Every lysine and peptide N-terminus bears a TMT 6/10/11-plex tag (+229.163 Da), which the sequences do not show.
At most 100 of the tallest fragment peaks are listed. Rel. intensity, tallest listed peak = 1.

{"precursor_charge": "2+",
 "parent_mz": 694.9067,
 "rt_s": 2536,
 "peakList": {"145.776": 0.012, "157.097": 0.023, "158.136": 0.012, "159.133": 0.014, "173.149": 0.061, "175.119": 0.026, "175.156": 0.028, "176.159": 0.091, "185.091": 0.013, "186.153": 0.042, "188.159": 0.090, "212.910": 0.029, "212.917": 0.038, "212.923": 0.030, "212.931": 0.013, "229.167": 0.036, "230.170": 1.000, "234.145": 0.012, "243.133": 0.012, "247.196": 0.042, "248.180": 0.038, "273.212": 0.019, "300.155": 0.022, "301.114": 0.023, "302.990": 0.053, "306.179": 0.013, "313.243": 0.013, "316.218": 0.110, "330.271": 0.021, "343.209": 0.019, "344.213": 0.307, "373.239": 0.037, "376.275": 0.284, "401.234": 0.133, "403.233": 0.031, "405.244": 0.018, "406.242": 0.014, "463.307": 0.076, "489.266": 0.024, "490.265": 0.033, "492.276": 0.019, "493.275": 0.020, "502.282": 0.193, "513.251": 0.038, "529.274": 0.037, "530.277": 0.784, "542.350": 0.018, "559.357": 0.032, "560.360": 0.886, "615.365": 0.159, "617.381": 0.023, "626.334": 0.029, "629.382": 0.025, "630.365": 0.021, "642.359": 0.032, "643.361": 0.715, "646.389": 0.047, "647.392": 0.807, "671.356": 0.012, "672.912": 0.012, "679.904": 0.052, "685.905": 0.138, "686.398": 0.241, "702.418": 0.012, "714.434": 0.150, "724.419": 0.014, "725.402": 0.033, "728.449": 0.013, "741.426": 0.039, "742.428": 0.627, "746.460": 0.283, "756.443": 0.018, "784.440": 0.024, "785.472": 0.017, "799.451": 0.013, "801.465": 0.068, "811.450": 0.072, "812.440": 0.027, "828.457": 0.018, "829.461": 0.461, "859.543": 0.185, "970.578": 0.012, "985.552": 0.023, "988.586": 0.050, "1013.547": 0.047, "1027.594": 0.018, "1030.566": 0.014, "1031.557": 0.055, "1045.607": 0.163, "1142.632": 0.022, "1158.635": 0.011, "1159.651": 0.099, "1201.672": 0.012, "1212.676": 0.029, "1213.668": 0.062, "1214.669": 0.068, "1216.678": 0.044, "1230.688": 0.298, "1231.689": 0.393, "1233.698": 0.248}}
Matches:
#1 NGELVSPSK: 99%
PTMs: only the fixed ones
Precursor mass error: -6.4 ppm
Bond coverage: 8 of 8
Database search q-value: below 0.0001
Protein match: Myomesin-1 (MYOM1, A0A9L0SLX0)
Location: 455-463
Peak assignments: 157.097 internal-SP-CO, 185.091 internal-SP, 230.170 tag ion, 243.133 internal-EL, 300.155 internal-GEL, 316.218 a1, 344.213 b1, 373.239 a2, 376.275 y1, 401.234 b2, 463.307 y2, 502.282 a3, 513.251 b3-NH3, 530.277 b3, 542.350 y3-H2O, 560.360 y3, 615.365 a4, 626.334 b4-NH3, 629.382 y4-H2O, 630.365 y4-NH3, 643.361 b4, 647.392 y4, 685.905 prec-H2O^2, 686.398 prec-NH3^2, 714.434 a5, 724.419 b5-H2O, 725.402 b5-NH3, 728.449 y5-H2O, 742.428 b5, 746.460 y5, 801.465 a6, 811.450 b6-H2O, 812.440 b6-NH3, 829.461 b6, 859.543 y6, 970.578 y7-H2O, 985.552 a8, 988.586 y7, 1013.547 b8, 1027.594 y8-H2O, 1045.607 y8

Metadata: The analysed material came from Equus caballus. The protease used was trypsin. Source instrument: Q Exactive HF.